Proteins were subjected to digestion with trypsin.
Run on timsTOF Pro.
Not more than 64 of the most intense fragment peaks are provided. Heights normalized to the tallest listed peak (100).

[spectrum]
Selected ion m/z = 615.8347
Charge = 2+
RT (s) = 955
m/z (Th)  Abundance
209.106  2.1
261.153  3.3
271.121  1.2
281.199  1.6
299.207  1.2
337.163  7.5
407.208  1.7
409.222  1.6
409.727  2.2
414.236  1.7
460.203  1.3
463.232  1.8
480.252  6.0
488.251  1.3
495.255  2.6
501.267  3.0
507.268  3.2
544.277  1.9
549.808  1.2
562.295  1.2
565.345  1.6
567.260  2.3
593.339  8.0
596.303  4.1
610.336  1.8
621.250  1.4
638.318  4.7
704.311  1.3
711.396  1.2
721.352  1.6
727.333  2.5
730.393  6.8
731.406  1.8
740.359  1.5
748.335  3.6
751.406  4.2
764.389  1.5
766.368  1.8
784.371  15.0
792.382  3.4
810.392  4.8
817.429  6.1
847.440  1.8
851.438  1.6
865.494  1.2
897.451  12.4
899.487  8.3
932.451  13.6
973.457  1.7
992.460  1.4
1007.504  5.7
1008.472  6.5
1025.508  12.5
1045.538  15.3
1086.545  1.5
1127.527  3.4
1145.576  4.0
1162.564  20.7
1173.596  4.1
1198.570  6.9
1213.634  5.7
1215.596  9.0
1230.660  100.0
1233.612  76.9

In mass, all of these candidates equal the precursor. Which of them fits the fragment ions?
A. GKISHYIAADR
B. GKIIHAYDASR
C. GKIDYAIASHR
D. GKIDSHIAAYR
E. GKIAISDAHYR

D: GKIDSHIAAYR. Compare the matched b and y ions: 3 for A, 3 for B, 6 for C, 12 for D and 4 for E.

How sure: high, 99%
Peak annotations: 281.199: b(3)-H2O, 299.207: b(3), 409.222: y(3), 414.236: b(4), 463.232: y(4)-NH3, 480.252: y(4), 501.267: b(5), 593.339: y(5), 638.318: b(6), 730.393: y(6), 751.406: b(7), 817.429: y(7), 932.451: y(8), 1045.538: y(9), 1230.660: parent